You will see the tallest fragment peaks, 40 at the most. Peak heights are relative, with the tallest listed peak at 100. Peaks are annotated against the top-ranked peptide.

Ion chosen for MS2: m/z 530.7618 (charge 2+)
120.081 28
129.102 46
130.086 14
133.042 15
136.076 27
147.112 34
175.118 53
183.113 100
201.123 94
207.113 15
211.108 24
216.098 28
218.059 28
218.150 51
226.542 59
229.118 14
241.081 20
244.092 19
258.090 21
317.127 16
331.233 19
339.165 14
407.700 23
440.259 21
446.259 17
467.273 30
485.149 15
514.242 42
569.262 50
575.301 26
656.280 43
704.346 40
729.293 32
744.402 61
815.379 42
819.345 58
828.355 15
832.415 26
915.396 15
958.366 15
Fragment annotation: y1 = 147.112, y2 = 218.150, y3 = 331.233, y4 = 446.259, y5 = 575.301, y6 = 704.346, b2 = 229.118, y1-H2O = 129.102, y1-NH3 = 130.086, y7-NH3 = 815.379, y7-H2O++ = 407.700, b2-H2O = 211.108, b3-H2O = 339.165, a2 = 201.123
Leading candidate: EVQEEDIAK (very strong, 99%)
Modified residues: none | Elemental formula: C44H73N11O19 | Monoisotopic mass: 1059.5084 Da | From protein: ATP-dependent Clp protease ATP-binding subunit (CBS1_09275, A0ABX5QTW8) | Protein's organism: Fervidobacterium changbaicum | Neutral mass: 1059.509 Da | Residues whose order the peaks leave open: E1-V2

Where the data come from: Taxon: Fervidobacterium changbaicum. Recorded for this sample: strain: CBS-1; genome: CP026721. Protease for the digest: trypsin. MS used: Orbitrap Exploris 480.